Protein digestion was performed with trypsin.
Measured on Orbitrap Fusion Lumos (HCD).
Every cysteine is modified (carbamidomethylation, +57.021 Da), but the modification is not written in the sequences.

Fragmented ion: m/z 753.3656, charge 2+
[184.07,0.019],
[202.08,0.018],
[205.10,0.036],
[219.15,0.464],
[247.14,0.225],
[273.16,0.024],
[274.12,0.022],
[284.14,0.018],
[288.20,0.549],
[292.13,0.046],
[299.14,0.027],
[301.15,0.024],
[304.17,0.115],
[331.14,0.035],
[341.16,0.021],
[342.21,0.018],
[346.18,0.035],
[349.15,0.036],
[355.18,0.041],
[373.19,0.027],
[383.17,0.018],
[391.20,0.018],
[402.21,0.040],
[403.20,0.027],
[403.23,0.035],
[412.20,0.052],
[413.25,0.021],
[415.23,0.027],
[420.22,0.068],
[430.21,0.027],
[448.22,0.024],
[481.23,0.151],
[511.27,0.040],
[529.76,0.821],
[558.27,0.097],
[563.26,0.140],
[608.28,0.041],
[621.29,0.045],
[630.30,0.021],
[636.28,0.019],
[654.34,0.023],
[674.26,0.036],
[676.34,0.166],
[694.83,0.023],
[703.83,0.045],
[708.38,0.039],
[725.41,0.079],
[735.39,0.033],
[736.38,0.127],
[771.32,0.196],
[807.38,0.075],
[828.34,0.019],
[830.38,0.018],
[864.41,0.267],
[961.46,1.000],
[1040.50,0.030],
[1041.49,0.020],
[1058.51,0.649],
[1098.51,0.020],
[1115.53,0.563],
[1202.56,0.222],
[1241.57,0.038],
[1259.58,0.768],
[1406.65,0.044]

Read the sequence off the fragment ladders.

The precursor's neutral mass is 1504.717 Da, given m/z 753.3656 and charge 2+.

From a start of water plus a proton (19.018), the y ions read from the C-terminal end:
y2 288.20: +269.18 = a mass that would fit L/I + R
y3 403.23: +115.03 = D
y4 563.26: +160.03 = C(+57.02)
y5 676.34: +113.08 = L/I
y6 807.38: +131.04 = M
y7 864.41: +57.03 = G
y8 961.46: +97.05 = P
y9 1058.51: +97.05 = P
y10 1115.53: +57.02 = G
y11 1202.56: +87.03 = S
y12 1259.58: +57.02 = G
y13 1406.65: +147.07 = F
Final y -> MH+: 99.07 = V

Beginning at a proton (1.007), read the b ions from the N-terminus:
b2 247.14: +246.13 = a mass that would fit F + V
b3 304.17: +57.03 = G
b4 391.20: +87.03 = S
b5 448.22: +57.02 = G
b ion 830.38: +382.16 = an open gap

Combined: VFGSGPPGMLCD<gap 269.18>. These steps give only the mass of each gap. Mass does not tell L from I, so L stands for either.

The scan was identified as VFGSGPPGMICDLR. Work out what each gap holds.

269.18 Da is LR, whose residues add up to 269.185.
The peptide's calculated mass is 1504.717 Da.

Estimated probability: 0.99
Fragment matches: GSG-18 internal (184.07) | GSG internal (202.08) | FG internal (205.10) | a2 (219.15) | b2 (247.14) | FGS-18 internal (274.12) | y2 (288.20) | FGS internal (292.13) | GSGP internal (299.14) | b3 (304.17) | FGSG internal (349.15) | b4-18 (373.19) | PPGM internal (383.17) | b4 (391.20) | y3 (403.23) | a5 (420.22) | b5-18 (430.21) | b5 (448.22) | y8^2 (481.23) | y9^2 (529.76) | y10^2 (558.27) | y4 (563.26) | y12-18^2 (621.29) | y12^2 (630.30) | PGMICD internal (674.26) | y5 (676.34) | y13-18^2 (694.83) | y13^2 (703.83) | y6 (807.38) | b9 (830.38) | y7 (864.41) | y8 (961.46) | y9-18 (1040.50) | y9-17 (1041.49) | y9 (1058.51) | y10-17 (1098.51) | y10 (1115.53) | y11 (1202.56) | y12-18 (1241.57) | y12 (1259.58) | y13 (1406.65)